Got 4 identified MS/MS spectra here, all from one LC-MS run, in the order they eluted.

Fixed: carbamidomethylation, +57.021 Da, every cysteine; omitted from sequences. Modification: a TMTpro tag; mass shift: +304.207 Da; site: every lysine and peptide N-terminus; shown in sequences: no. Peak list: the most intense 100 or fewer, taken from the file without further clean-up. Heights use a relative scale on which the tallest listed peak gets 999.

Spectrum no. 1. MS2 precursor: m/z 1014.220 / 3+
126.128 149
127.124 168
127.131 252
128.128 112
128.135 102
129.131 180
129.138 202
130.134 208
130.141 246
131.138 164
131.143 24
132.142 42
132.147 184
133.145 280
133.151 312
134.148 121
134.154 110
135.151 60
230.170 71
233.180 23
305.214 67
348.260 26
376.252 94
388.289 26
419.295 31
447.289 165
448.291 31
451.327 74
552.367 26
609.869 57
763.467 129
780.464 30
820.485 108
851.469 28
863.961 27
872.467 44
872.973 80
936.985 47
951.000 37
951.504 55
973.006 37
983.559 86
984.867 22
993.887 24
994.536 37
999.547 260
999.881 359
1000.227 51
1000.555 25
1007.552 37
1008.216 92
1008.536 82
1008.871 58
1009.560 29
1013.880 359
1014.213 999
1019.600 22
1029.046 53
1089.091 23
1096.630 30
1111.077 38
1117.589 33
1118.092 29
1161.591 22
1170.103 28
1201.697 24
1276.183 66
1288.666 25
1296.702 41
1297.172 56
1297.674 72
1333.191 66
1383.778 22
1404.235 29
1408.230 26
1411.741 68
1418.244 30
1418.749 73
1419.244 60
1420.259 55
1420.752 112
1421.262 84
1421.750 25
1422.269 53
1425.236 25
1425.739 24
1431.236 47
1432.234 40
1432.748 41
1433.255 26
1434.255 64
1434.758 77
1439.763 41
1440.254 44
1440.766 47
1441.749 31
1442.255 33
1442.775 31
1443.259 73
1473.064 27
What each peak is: 133.151 -> reporter ion | 133.145 -> reporter ion | 127.131 -> reporter ion | 130.141 -> reporter ion | 130.134 -> reporter ion | 129.138 -> reporter ion | 132.147 -> reporter ion | 129.131 -> reporter ion | 127.124 -> reporter ion | 447.289 -> b2 | 131.138 -> reporter ion | 126.128 -> reporter ion | 763.467 -> y4 | 134.148 -> reporter ion | 128.128 -> reporter ion | 134.154 -> reporter ion | 820.485 -> y5 | 128.135 -> reporter ion | 376.252 -> b1 | 983.559 -> y6 | 451.327 -> y1 | 1411.741 -> y10 | 305.214 -> whole tag | 135.151 -> reporter ion | 132.142 -> reporter ion | 1296.702 -> y9 | 1111.077 -> y17-17^2+ | 1007.552 -> precursor-18^3+ | 448.291 -> b2 isotope | 419.295 -> a2 | 1096.630 -> y7 | 1170.103 -> y18^2+ | 552.367 -> y2 | 348.260 -> a1 | 131.143 -> reporter ion | 1161.591 -> y18-17^2+
Sequence: AAPRTFLRPSPEDEAIYGPNTK at M+2 99%

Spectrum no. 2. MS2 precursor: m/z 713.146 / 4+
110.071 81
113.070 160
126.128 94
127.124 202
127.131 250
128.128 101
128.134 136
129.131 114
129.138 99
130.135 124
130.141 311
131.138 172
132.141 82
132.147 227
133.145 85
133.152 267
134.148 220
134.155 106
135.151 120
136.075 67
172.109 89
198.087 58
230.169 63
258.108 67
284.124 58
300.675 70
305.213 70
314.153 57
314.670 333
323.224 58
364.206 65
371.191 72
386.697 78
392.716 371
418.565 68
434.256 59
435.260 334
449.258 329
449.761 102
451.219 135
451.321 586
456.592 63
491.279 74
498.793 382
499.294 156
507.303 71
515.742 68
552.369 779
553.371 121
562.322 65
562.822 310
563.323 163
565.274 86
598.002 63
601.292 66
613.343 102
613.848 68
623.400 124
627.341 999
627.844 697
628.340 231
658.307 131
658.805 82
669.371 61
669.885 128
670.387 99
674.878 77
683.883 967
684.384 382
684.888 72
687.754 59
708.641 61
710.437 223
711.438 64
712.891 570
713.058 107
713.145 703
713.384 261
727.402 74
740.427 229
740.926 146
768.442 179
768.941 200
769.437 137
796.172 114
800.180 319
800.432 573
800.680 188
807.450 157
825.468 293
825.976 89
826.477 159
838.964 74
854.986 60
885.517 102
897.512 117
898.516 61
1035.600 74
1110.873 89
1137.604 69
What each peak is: 627.341 -> b9^2+ | 683.883 -> b10^2+ | 552.369 -> y2 | 627.844 -> b9^2+ isotope | 451.321 -> y1 | 684.384 -> b10^2+ isotope | 498.793 -> b7^2+ | 392.716 -> b5^2+ | 314.670 -> b3^2+ | 449.258 -> b6^2+ | 130.141 -> reporter ion | 562.822 -> b8^2+ | 825.468 -> y5 | 133.152 -> reporter ion | 127.131 -> reporter ion | 628.340 -> b9^2+ 2nd isotope | 740.427 -> b11^2+ | 132.147 -> reporter ion | 710.437 -> y4 | 134.148 -> reporter ion | 127.124 -> reporter ion | 768.941 -> b12^2+ | 131.138 -> reporter ion | 563.323 -> b8^2+ isotope | 826.477 -> y5 isotope | 807.450 -> y5-18 | 499.294 -> b7^2+ isotope | 740.926 -> b11^2+ isotope | 769.437 -> b12^2+ isotope | 128.134 -> reporter ion | 130.135 -> reporter ion | 623.400 -> y3 | 553.371 -> y2 isotope | 135.151 -> reporter ion | 897.512 -> b6 | 129.131 -> reporter ion | 134.155 -> reporter ion | 449.761 -> b6^2+ isotope | 128.128 -> reporter ion | 129.138 -> reporter ion | 126.128 -> reporter ion | 133.145 -> reporter ion | 132.141 -> reporter ion | 110.071 -> imm. H | 674.878 -> b10-18^2+ | 727.402 -> b4 | 491.279 -> b2 | 371.191 -> QEL internal | 684.888 -> b10^2+ 2nd isotope | 305.213 -> whole tag | 1137.604 -> y9-18 | 258.108 -> QE internal | 364.206 -> b4^2+ | 711.438 -> y4 isotope | 898.516 -> b6 isotope | 434.256 -> b1
Sequence: EGHVGLVQELLGRGSSVDSATK at M+2 90%

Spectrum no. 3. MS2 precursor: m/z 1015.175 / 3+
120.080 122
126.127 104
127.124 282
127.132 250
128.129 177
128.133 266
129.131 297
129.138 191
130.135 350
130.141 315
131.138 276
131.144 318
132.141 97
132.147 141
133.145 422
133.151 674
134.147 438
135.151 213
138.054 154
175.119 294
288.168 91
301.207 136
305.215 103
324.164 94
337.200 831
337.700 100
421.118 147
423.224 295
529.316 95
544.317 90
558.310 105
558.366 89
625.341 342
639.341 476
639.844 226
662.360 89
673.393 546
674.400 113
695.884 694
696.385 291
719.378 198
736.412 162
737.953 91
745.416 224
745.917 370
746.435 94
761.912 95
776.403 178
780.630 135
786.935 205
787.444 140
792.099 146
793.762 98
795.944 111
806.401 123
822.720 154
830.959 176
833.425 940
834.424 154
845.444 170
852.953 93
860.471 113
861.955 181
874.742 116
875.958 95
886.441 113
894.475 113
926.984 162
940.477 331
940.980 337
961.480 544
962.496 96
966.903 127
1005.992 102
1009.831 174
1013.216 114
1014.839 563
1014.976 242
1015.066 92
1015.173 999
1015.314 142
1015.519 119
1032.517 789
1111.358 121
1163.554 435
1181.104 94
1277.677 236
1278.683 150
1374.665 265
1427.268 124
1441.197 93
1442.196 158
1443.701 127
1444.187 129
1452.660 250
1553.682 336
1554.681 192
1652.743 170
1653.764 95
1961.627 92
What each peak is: 1015.173 -> precursor^3+ isotope | 833.425 -> y9 | 337.200 -> b3^2+ | 1032.517 -> y11 | 695.884 -> b10^2+ | 133.151 -> reporter ion | 1014.839 -> precursor^3+ | 673.393 -> b3 | 961.480 -> y10 | 639.341 -> b9^2+ | 134.147 -> reporter ion | 1163.554 -> y12 | 133.145 -> reporter ion | 745.917 -> b11^2+ isotope | 130.135 -> reporter ion | 940.980 -> b14^2+ isotope | 1553.682 -> y15 | 940.477 -> b14^2+ | 131.144 -> reporter ion | 130.141 -> reporter ion | 129.131 -> reporter ion | 423.224 -> b5^2+ | 175.119 -> y1 | 696.385 -> b10^2+ isotope | 127.124 -> reporter ion | 131.138 -> reporter ion | 128.133 -> reporter ion | 127.132 -> reporter ion | 1277.677 -> b9 | 639.844 -> b9^2+ isotope | 745.416 -> b11^2+ | 135.151 -> reporter ion | 786.935 -> b12-18^2+ | 719.378 -> y7 | 1554.681 -> y15 isotope | 129.138 -> reporter ion | 776.403 -> y8 | 128.129 -> reporter ion | 845.444 -> b5 | 1652.743 -> y16 | 736.412 -> b11-18^2+ | 834.424 -> y9 isotope | 1278.683 -> b9 isotope | 421.118 -> CEM internal | 132.147 -> reporter ion | 120.080 -> imm. F | 674.400 -> b3 isotope | 795.944 -> b12^2+ | 126.127 -> reporter ion | 305.215 -> whole tag | 1005.992 -> b15^2+ | 337.700 -> b3^2+ isotope | 132.141 -> reporter ion | 875.958 -> b13^2+ | 558.366 -> b2 | 662.360 -> y6
Sequence: RPN(deam)GDIVGYLVTCEMAQGGGPATAFR at M+1 90%

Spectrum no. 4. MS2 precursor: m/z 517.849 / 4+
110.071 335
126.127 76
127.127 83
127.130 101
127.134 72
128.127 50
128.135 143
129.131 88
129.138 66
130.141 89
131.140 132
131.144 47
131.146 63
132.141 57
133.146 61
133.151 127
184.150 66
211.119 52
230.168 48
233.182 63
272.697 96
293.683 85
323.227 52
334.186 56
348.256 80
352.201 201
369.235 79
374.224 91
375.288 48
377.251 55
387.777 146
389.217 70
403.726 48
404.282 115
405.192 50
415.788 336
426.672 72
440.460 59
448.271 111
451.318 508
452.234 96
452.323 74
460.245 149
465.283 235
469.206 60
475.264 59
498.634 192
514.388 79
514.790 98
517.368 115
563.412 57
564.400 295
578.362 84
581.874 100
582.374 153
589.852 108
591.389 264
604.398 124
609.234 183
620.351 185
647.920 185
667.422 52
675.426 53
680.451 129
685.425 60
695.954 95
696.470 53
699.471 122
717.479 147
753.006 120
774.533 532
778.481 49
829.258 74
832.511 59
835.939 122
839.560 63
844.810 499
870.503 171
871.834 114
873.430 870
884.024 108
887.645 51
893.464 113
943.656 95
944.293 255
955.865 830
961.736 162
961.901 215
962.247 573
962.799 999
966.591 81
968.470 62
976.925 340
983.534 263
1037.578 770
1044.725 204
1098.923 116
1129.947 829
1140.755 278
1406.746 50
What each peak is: 774.533 -> y4 | 451.318 -> y1 | 110.071 -> imm. H | 564.400 -> y2 | 591.389 -> b8^2+ | 647.920 -> b9^2+ | 582.374 -> b8-18^2+ | 717.479 -> b4 | 387.777 -> y4^2+ | 128.135 -> reporter ion | 131.140 -> reporter ion | 133.151 -> reporter ion | 604.398 -> b3 | 699.471 -> b4-18 | 753.006 -> b11^2+ | 404.282 -> b1 | 127.130 -> reporter ion | 943.656 -> b6 | 130.141 -> reporter ion | 129.131 -> reporter ion | 127.127 -> reporter ion | 126.127 -> reporter ion | 452.323 -> y1 isotope | 127.134 -> reporter ion | 129.138 -> reporter ion | 131.146 -> reporter ion | 133.146 -> reporter ion | 132.141 -> reporter ion | 128.127 -> reporter ion | 131.144 -> reporter ion
Sequence: VISLLLTHLPLLK 99%

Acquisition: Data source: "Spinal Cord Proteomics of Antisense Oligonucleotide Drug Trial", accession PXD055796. The sample was prepared from Homo sapiens. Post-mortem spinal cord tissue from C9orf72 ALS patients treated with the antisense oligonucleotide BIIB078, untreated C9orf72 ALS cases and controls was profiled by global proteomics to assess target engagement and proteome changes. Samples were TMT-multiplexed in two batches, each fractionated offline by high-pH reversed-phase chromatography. Recorded for this sample: run type: fraction series; material: spinal cord tissue; extract: high-pH reversed-phase peptide fraction; fraction: 86. Cleaved with trypsin. The instrument in this experiment was Orbitrap Astral; ions were fragmented by HCD.